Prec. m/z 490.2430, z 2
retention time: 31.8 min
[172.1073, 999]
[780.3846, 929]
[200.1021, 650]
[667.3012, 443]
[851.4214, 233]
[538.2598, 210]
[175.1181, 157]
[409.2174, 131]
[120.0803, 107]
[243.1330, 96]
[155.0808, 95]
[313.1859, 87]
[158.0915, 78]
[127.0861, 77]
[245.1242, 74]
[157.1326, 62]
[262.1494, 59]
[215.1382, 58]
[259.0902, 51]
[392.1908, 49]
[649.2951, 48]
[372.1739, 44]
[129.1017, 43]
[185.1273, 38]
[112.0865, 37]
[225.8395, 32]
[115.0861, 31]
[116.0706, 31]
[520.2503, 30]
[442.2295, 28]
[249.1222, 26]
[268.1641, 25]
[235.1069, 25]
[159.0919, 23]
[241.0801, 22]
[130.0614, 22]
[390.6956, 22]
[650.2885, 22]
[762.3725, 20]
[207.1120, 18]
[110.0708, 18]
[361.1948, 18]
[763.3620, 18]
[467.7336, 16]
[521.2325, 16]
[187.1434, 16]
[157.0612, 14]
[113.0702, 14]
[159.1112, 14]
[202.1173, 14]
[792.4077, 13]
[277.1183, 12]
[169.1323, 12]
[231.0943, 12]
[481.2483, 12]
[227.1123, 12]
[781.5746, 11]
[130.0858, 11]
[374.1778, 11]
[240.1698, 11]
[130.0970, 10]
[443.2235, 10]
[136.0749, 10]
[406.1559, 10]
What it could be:
1) [Carbamidomethyl]-AALEEFSR, probability 85%
Modified residues: carbamidomethylation on the N-terminus
Theoretical neutral mass: 978.4771 Da
Precursor error: -5.7 ppm
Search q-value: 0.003
Protein match: SWI/SNF complex subunit SMARCC1 (SMARCC1, Q92922)
Position in protein: 717-724
Species: Homo sapiens
Observed mass: 978.471 Da
Ion assignments:
  172.1073 a2
  780.3846 y6
  200.1021 b2
  667.3012 y5
  851.4214 y7
  538.2598 y4
  175.1181 y1
  409.2174 y3
  120.0803 imm(F)
  243.1330 internal-LE
  313.1859 b3
  158.0915 y1-NH3
  245.1242 y2-NH3
  157.1326 internal-AL-CO
  262.1494 y2
  215.1382 internal-LE-CO
  259.0902 internal-EE
  392.1908 y3-NH3
  649.2951 y5-H2O
  372.1739 internal-LEE
  185.1273 internal-AL
  112.0865 imm(R-NH3)
  520.2503 y4-H2O
  442.2295 b4
  249.1222 internal-EF-CO
  235.1069 internal-FS
  241.0801 internal-EE-H2O
  390.6956 y6++
  762.3725 y6-H2O
  207.1120 internal-FS-CO
  763.3620 y6-NH3
  521.2325 y4-NH3
  277.1183 internal-EF
  231.0943 internal-EE-CO
  406.1559 internal-EEF

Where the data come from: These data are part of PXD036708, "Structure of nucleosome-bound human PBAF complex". The biological source of the sample is Homo sapiens. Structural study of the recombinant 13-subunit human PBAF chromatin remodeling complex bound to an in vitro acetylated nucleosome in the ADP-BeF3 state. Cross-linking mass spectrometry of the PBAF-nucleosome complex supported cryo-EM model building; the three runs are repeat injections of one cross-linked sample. Experimental condition: strain: Expi293F; material: purified recombinant PBAF complex bound to acetylated nucleosome; treatment: DSS cross-linking with ADP-BeF3. Peptides were produced with trypsin as the protease. Acquisition details: instrument Q Exactive, fragmentation HCD.